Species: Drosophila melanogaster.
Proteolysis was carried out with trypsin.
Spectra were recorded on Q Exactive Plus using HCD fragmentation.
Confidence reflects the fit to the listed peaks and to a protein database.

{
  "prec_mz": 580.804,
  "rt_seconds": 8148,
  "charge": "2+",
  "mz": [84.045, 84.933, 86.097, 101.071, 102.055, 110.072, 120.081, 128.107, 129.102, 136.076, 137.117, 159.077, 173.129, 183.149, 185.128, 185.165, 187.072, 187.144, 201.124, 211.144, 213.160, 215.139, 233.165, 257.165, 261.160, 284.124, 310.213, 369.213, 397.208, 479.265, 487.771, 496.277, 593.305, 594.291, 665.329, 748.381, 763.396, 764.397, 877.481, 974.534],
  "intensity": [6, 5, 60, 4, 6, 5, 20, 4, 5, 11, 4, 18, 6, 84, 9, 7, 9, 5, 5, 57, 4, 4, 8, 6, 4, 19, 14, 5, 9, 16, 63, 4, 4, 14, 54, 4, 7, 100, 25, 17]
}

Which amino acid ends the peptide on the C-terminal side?
That is arginine (R).

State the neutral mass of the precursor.
Computed: 1159.593 Da. Method: (m/z − 1.00728) × 2.

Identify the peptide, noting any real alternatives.
DAPIVADFFR(+10), 99%

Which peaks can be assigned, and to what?
86.097 (imm(L/I)), 120.081 (imm(F)), 159.077 (a2), 183.149 (int. PI-CO), 185.128 (y1), 185.165 (int. IV-CO), 187.072 (b2), 211.144 (int. PI), 213.160 (int. IV), 284.124 (b3), 310.213 (int. PIV), 369.213 (a4), 397.208 (b4), 479.265 (y3), 487.771 (y8++), 496.277 (b5), 594.291 (y4), 665.329 (y5), 764.397 (y6), 877.481 (y7), 974.534 (y8)

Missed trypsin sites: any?
No missed sites.